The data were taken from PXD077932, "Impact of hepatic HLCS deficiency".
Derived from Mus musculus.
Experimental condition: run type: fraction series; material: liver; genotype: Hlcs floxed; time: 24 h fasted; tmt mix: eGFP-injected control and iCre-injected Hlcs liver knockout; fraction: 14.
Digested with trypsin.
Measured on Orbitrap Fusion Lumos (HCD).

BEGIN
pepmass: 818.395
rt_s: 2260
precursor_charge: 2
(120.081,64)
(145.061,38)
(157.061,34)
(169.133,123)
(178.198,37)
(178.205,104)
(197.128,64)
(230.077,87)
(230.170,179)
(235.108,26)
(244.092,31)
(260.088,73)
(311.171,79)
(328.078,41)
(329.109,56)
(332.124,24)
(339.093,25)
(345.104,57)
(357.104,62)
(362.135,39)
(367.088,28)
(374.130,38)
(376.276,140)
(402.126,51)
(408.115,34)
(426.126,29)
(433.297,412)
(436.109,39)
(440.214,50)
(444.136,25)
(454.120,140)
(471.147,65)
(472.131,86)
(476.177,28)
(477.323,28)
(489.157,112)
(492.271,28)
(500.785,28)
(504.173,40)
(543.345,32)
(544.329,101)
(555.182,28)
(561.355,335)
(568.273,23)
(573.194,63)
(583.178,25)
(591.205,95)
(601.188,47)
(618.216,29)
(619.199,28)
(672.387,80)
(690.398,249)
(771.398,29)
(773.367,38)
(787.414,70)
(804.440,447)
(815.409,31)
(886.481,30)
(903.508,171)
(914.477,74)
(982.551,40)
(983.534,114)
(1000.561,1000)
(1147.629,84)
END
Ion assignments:
- 376.276: y1
- 433.297: y2
- 561.355: y3
- 690.398: y4
- 804.440: y5
- 903.508: y6
- 1000.561: y7
- 500.785: y7(2+)
- 1147.629: y8
- 145.061: b2
- 260.088: b3
- 374.130: b4
- 489.157: b5
- 543.345: y3-H2O
- 544.329: y3-NH3
- 672.387: y4-H2O
- 787.414: y5-NH3
- 886.481: y6-NH3
- 982.551: y7-H2O
- 983.534: y7-NH3
- 492.271: y7-NH3(2+)
- 357.104: b4-NH3
- 471.147: b5-H2O
- 472.131: b5-NH3
- 618.216: b6-H2O
- 619.199: b6-NH3
- 169.133: int PV-CO
- 197.128: int PV
- 230.077: int DN
- 244.092: int NE
- 311.171: int PVN
- 345.104: int DND
- 402.126: int GDND
- 440.214: int PVNE
- 568.273: int PVNEQ
- 120.081: immonium F
- 230.170: tag ion
Proposed sequence: SGDNDFPVNEQGK[TMT6plex]
Confidence: 0.99
Other contenders: none found
Modified residues: a TMT 6/10/11-plex tag on K13
Molecular formula: C66[13C]4H107N18[15N]O26
Theoretical neutral mass: 1634.7739 Da
Cleavages seen: 11 of 12
Species: Mus musculus
Precursor neutral mass: 1634.775 Da
Residues whose order the peaks leave open: S1-G2